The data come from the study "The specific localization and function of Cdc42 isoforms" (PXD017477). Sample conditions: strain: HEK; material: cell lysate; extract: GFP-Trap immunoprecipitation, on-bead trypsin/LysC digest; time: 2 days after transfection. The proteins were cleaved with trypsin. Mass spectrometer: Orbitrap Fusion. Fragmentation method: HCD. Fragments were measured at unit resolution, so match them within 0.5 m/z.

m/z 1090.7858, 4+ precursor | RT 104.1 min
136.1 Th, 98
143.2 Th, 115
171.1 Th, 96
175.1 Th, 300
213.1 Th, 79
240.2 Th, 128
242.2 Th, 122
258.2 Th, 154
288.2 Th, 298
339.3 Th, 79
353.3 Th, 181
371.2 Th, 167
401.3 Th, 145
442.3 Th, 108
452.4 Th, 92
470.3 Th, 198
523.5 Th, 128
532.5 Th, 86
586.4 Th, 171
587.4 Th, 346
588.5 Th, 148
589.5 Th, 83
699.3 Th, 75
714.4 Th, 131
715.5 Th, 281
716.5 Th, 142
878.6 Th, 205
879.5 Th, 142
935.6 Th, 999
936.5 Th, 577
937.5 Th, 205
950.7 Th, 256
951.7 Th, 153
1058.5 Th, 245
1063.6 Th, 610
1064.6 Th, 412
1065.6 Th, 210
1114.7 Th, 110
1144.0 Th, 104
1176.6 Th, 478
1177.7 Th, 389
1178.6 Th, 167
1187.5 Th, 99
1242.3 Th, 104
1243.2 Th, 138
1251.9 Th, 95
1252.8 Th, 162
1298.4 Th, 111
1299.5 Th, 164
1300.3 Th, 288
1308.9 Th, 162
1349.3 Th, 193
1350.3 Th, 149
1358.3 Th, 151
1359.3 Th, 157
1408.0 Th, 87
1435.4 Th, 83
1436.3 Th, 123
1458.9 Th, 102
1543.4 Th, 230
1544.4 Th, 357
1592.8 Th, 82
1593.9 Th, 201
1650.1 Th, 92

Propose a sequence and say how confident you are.
GLSLVLSEGSLRDGEEKEPPMEEDVGDTDVLQGYQWLLR - high

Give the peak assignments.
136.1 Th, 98 immonium Y
143.2 Th, 115 a2
171.1 Th, 96 b2
175.1 Th, 300 y1
213.1 Th, 79 unknown
240.2 Th, 128 b3-H2O
242.2 Th, 122 unknown
258.2 Th, 154 b3
288.2 Th, 298 y2
339.3 Th, 79 unknown
353.3 Th, 181 b4-H2O
371.2 Th, 167 b4
401.3 Th, 145 y3
442.3 Th, 108 a5
452.4 Th, 92 b5-H2O
470.3 Th, 198 b5
523.5 Th, 128 unknown
532.5 Th, 86 y8²⁺
586.4 Th, 171 unknown
587.4 Th, 346 y4
588.5 Th, 148 y4 M+1
589.5 Th, 83 unknown
699.3 Th, 75 unknown
714.4 Th, 131 unknown
715.5 Th, 281 y5
716.5 Th, 142 y5 M+1
878.6 Th, 205 y6
879.5 Th, 142 y6 M+1
935.6 Th, 999 y7
936.5 Th, 577 y7 M+1
937.5 Th, 205 unknown
950.7 Th, 256 b18²⁺
951.7 Th, 153 unknown
1058.5 Th, 245 unknown
1063.6 Th, 610 y8
1064.6 Th, 412 y8 M+1
1065.6 Th, 210 unknown
1114.7 Th, 110 unknown
1144.0 Th, 104 unknown
1176.6 Th, 478 y9
1177.7 Th, 389 unknown
1178.6 Th, 167 unknown
1187.5 Th, 99 unknown
1242.3 Th, 104 b23²⁺
1243.2 Th, 138 unknown
1251.9 Th, 95 unknown
1252.8 Th, 162 unknown
1298.4 Th, 111 unknown
1299.5 Th, 164 unknown
1300.3 Th, 288 unknown
1308.9 Th, 162 unknown
1349.3 Th, 193 b25²⁺
1350.3 Th, 149 unknown
1358.3 Th, 151 b37³⁺
1359.3 Th, 157 unknown
1408.0 Th, 87 unknown
1435.4 Th, 83 b27²⁺ or y38³⁺
1436.3 Th, 123 unknown
1458.9 Th, 102 unknown
1543.4 Th, 230 b29²⁺
1544.4 Th, 357 unknown
1592.8 Th, 82 b30²⁺
1593.9 Th, 201 unknown
1650.1 Th, 92 unknown

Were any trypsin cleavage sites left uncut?
No cut occurred after R12 and K17, so the count is 2.